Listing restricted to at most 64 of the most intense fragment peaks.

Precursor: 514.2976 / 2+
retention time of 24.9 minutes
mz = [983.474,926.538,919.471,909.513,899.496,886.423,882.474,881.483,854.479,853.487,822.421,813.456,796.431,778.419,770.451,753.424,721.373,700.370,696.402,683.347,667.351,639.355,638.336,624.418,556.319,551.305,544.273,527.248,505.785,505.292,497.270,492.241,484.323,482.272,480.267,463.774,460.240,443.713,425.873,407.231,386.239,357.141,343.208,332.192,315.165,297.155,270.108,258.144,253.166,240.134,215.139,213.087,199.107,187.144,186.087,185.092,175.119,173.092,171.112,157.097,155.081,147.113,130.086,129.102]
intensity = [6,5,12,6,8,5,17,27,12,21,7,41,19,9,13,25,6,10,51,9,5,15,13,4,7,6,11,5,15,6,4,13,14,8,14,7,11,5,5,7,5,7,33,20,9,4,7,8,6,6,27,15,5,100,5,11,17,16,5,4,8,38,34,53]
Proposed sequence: TLIRPDGQK
Match confidence: very high
Other possibilities: nothing close
Mods: none
Molecular formula: C44H78N14O14
Precursor error: -1.5 ppm
Explained intensity: 66%
Bond coverage: 7 of 8
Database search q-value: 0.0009
From protein: Large ribosomal subunit protein uL23 N-terminal domain-containing protein (AXG93_773s1900, A0A176WA95)
Residues: 128-136
Organism: Marchantia polymorpha
Neutral mass: 1026.581 Da
Peptide ends: one end was not made by the enzyme
Residues whose order the peaks leave open: P5-D6
Fragment ions:
- 187.144: a2
- 129.102: y1-18
- 696.402: b6
- 813.456: y7
- 147.113: y1
- 130.086: y1-17
- 881.483: b8
- 215.139: b2
- 753.424: b7
- 853.487: a8
- 332.192: y3
- 796.431: y7-17
- 505.785: prec-17^2
- 213.087: int. PD
- 484.323: b4
- 544.273: y5
- 185.092: int. PD-28
- 700.370: y6
- 683.347: y6-17
- 315.165: y3-17
- 482.272: int. IRPD
- 258.144: y2-17
- 407.231: y7^2
- 463.774: y8^2
- 270.108: int. PDG
- 505.292: prec-18^2
- 909.513: y8-17
- 186.087: int. GQ
- 527.248: y5-17
- 926.538: y8

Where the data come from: The sample originates from Marchantia polymorpha. Cleaved with trypsin. The spectra come from Orbitrap Exploris 480, and fragmentation was by HCD.